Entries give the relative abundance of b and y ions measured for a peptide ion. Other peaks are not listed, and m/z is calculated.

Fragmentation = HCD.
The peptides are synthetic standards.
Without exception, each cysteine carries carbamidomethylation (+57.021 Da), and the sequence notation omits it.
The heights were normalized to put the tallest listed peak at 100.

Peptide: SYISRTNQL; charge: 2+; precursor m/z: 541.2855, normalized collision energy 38
132.102	7	y1
251.103	41	b2
260.160	3	y2
364.187	2	b3
374.203	1	y3
475.251	2	y4
607.320	5	b5
631.352	8	y5
708.367	2	b6
718.384	95	y6
822.410	12	b7
831.468	100	y7
950.469	5	b8
994.532	1	y8

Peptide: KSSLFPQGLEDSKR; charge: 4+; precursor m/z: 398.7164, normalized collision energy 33
152.111	1	y2^2+
169.096	4	y4^3+
175.119	73	y1
195.627	83	y3^2+
216.134	25	b2
253.140	7	y4^2+
303.166	9	b3
303.214	20	y2
317.661	10	y5^2+
343.849	38	y9^3+
374.203	11	y6^2+
390.246	82	y3
402.714	42	y7^2+
416.250	100	b4
466.743	9	y8^2+
505.273	65	y4
515.270	44	y9^2+
563.319	32	b5
634.315	69	y5
660.372	3	b6
747.400	11	y6
804.421	68	y7
932.480	16	y8

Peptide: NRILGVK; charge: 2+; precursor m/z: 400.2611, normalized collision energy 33
147.113	72	y1
246.181	5	y2
271.151	11	b2
303.203	9	y3
384.235	10	b3
416.287	4	y4
497.319	10	b4
529.371	3	y5
554.341	100	b5
653.409	39	b6

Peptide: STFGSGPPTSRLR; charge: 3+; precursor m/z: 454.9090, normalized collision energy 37
175.119	25	y1
189.087	16	b2
288.203	4	y2
365.222	9	y6^2+
413.748	24	y7^2+
442.259	27	y8^2+
485.775	30	y9^2+
514.286	100	y10^2+
531.336	2	y4
587.820	52	y11^2+
632.384	3	y5
638.344	5	y12^2+
729.437	13	y6
826.489	4	y7